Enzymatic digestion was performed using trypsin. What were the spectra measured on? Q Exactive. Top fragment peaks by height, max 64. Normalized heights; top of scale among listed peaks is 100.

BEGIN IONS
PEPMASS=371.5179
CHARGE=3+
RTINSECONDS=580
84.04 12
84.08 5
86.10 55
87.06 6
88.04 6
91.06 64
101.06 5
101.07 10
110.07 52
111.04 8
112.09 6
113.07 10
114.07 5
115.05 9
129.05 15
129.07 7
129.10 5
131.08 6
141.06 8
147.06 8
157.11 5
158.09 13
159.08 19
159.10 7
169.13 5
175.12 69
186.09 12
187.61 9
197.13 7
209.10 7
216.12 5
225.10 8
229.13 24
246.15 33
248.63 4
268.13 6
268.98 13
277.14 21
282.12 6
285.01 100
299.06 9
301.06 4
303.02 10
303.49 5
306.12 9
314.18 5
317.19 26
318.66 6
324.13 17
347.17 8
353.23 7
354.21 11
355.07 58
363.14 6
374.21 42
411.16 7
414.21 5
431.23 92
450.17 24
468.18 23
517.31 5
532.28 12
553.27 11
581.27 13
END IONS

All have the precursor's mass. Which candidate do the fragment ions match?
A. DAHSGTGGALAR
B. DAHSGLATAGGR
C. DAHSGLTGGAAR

DAHSGLTGGAAR, listed as C. How many b and y ions match? 5 for A, 6 for B and 13 for C.

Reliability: near certain
Interpreted peaks: 175.12 y1, 246.15 y2, 317.19 y3, 159.10 y3(2+), 374.21 y4, 187.61 y4(2+), 431.23 y5, 216.12 y5(2+), 532.28 y6, 324.13 b3, 411.16 b4, 468.18 b5, 581.27 b6, 157.11 y1-18, 158.09 y1-17, 229.13 y2-17, 414.21 y5-17, 314.18 y7-18(2+), 306.12 b3-18, 450.17 b5-18, 88.04 a1, 159.08 a2, 553.27 a6, 87.06 int. GG-28, 101.07 int. GA-28, 115.05 int. GG, 129.07 int. GA, 186.09 int. GGA, 209.10 int. AH, 225.10 int. HS, 282.12 int. HSG, 86.10 imm L/I, 110.07 imm H, 112.09 imm R-17